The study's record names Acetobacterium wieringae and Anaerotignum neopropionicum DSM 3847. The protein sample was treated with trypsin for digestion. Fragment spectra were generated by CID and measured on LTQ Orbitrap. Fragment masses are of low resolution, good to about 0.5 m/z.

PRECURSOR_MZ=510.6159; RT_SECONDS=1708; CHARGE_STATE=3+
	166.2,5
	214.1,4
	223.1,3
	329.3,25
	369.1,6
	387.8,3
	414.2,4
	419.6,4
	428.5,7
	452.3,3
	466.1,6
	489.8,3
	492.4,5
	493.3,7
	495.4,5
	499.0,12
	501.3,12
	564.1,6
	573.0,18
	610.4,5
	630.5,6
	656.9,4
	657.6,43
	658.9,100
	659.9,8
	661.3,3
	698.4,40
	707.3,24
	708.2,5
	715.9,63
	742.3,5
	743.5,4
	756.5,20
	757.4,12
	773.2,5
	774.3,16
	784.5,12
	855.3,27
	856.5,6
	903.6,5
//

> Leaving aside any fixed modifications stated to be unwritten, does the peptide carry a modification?
No modification to report.

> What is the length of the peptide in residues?
A total of 14 residues.

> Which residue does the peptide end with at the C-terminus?
It is lysine (K).

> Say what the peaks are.
657.6 y6; 329.3 y6^2; 756.5 y7; 903.6 y8; 452.3 y8^2; 573.0 y10^2; 630.5 y11^2; 658.9 y12^2; 715.9 y13^2; 214.1 b2; 774.3 b7; 387.8 b7^2; 369.1 b4-NH3; 610.4 b6-NH3; 707.3 y13-H2O^2 or y13-NH3^2; 757.4 y7 iso1

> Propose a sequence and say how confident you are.
1. VNGDQLFVPDAVKK: 99%

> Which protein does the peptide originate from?
Substrate-binding domain-containing protein (LNN31_13085, A0ABY6HBJ7, Acetobacterium wieringae), residues 272 to 285; number of other genes with the same peptide: 2.